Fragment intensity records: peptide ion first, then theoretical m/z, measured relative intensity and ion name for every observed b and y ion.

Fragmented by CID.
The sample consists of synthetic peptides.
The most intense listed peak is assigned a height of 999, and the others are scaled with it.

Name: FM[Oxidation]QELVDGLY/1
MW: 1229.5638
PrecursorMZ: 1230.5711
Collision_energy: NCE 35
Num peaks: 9
423.170 30 b3
552.212 30 b4
665.296 100 b5
679.366 30 y6
764.365 220 b6
808.409 10 y7
879.392 160 b7
936.413 120 b8
1049.497 999 b9

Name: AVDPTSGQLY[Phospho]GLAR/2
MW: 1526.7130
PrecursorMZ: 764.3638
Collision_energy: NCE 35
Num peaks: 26
246.156 10 y2
286.140 10 b3
359.240 10 y3
383.193 10 b4
416.262 60 y4
484.240 20 b5
522.747 10 y9^2
571.272 40 b6
573.271 20 y10^2
621.798 999 y11^2
628.294 20 b7
659.291 90 y5
679.311 490 y12^2
728.845 30 y13^2
756.352 160 b8
772.375 50 y6
869.436 40 b9
957.455 120 y8
1044.487 90 y9
1112.466 40 b10
1145.535 20 y10
1169.487 20 b11
1242.588 50 y11
1282.572 30 b12
1353.609 20 b13
1357.615 20 y12

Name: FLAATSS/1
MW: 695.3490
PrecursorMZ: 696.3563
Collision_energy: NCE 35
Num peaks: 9
261.160 98 b2
294.130 33 y3
332.197 206 b3
365.167 87 y4
403.234 326 b4
436.204 185 y5
504.282 999 b5
549.288 22 y6
591.314 945 b6

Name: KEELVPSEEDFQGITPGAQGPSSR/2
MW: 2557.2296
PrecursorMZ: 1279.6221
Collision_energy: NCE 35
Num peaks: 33
446.236 20 y4
500.271 30 b4
503.257 70 y5
599.340 330 b5
631.316 40 y6
702.353 30 y7
759.374 40 y8
856.427 899 y9
912.467 50 b8
957.475 609 y10
980.456 100 y19^2
1029.990 10 y20^2
1041.510 60 b9
1070.559 60 y11
1086.532 30 y21^2
1105.534 20 b21^2
1127.580 270 y12
1151.053 10 y22^2
1156.537 290 b10
1215.575 40 y23^2
1255.639 90 y13
1303.605 30 b11
1402.707 430 y14
1431.664 130 b12
1488.685 30 b13
1517.734 100 y15
1601.769 290 b14
1646.777 120 y16
1702.817 300 b15
1775.819 20 y17
1862.852 30 y18
1927.928 20 b18
1959.904 999 y19

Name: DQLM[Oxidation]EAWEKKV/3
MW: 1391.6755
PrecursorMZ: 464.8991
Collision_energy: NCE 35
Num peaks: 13
187.642 12 y3^2
244.093 195 b2
246.181 12 y2
345.203 37 y5^2
357.177 37 b3
374.276 24 y3
380.721 85 y6^2
504.212 24 b4
518.760 280 y8^2
575.302 999 y9^2
633.255 12 b5
638.306 37 b10^2
639.332 24 y10^2

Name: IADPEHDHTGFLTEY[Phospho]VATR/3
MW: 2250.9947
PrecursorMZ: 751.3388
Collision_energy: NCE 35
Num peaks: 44
276.167 80 y2
300.155 140 b3
347.204 70 y3
409.676 20 y6^2
446.272 110 y4
458.201 30 b8^2
460.200 120 y7^2
508.725 80 b9^2
516.742 40 y8^2
526.251 30 b5
537.236 100 b10^2
590.276 20 y9^2
610.770 679 b11^2
618.787 30 y10^2
663.310 40 b6
667.312 460 b12^2
669.310 80 y11^2
689.302 340 y5
717.836 240 b13^2
737.840 40 y12^2
778.337 70 b7
782.357 160 b14^2
795.353 40 y13^2
818.344 290 y6
863.883 70 y14^2
903.872 90 b15^2
915.396 140 b8
919.392 999 y7
928.404 110 y15^2
953.406 60 b16^2
976.931 949 y16^2
988.925 40 b17^2
1016.443 90 b9
1032.476 210 y8
1034.444 370 y17^2
1039.449 10 b18^2
1069.963 50 y18^2
1073.465 30 b10
1179.545 40 y9
1220.533 50 b11
1236.566 60 y10
1333.617 30 b12
1337.614 20 y11
1474.673 20 y12

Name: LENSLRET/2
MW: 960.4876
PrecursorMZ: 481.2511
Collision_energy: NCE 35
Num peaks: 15
243.134 430 b2
249.108 20 y2
357.177 90 b3
360.188 40 y6^2
405.209 170 y3
421.722 180 b7^2
424.709 30 y7^2
444.209 80 b4
518.293 130 y4
557.293 40 b5
605.325 170 y5
713.394 110 b6
719.368 999 y6
842.437 70 b7
848.411 50 y7

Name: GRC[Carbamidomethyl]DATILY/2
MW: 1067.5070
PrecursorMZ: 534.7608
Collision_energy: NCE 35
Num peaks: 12
182.081 110 y1
295.165 270 y2
374.160 10 b3
387.682 80 b7^2
408.249 20 y3
444.224 999 b8^2
506.250 10 y8^2
509.297 10 y4
560.225 20 b5
661.272 40 b6
774.356 470 b7
887.440 280 b8

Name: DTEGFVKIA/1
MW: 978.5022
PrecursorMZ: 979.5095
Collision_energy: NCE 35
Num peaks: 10
331.234 50 y3
403.146 20 b4
430.302 40 y4
550.214 120 b5
634.392 50 y6
649.283 280 b6
763.435 20 y7
777.378 80 b7
864.483 190 y8
890.462 999 b8

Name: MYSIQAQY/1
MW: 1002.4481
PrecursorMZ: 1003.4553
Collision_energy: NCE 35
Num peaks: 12
295.111 30 b2
310.140 50 y2
381.177 30 y3
382.143 340 b3
495.227 50 b4
509.235 270 y4
622.320 150 y5
623.286 330 b5
694.323 609 b6
709.352 180 y6
822.381 999 b7
872.415 20 y7

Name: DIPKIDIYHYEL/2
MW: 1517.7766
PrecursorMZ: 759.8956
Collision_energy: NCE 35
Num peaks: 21
424.208 20 y3
454.266 30 b4
548.295 150 b9^2
561.267 60 y4
567.350 100 b5
597.314 10 y9^2
629.827 100 b10^2
645.840 999 y10^2
682.377 40 b6
694.348 370 b11^2
702.382 100 y11^2
724.330 70 y5
795.461 20 b7
837.414 60 y6
952.441 80 y7
958.524 40 b8
1065.525 90 y8
1095.583 80 b9
1193.620 20 y9
1258.647 10 b10
1290.673 80 y10

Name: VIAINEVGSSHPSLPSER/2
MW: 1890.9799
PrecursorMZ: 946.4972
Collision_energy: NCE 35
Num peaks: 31
284.197 10 b3
397.281 20 b4
488.246 380 y4
601.330 60 y5
626.818 50 y12^2
640.366 30 b6
688.362 60 y6
739.435 50 b7
748.360 60 y14^2
785.415 999 y7
796.456 30 b8
804.902 90 y15^2
840.421 180 y16^2
859.441 10 b17^2
883.488 20 b9
896.963 20 y17^2
922.474 190 y8
970.520 10 b10
1009.506 140 y9
1096.538 110 y10
1107.579 400 b11
1153.560 430 y11
1204.632 20 b12
1252.628 190 y12
1291.664 60 b13
1381.671 60 y13
1404.748 400 b14
1495.714 130 y14
1608.798 10 y15
1679.835 10 y16
1717.875 50 b17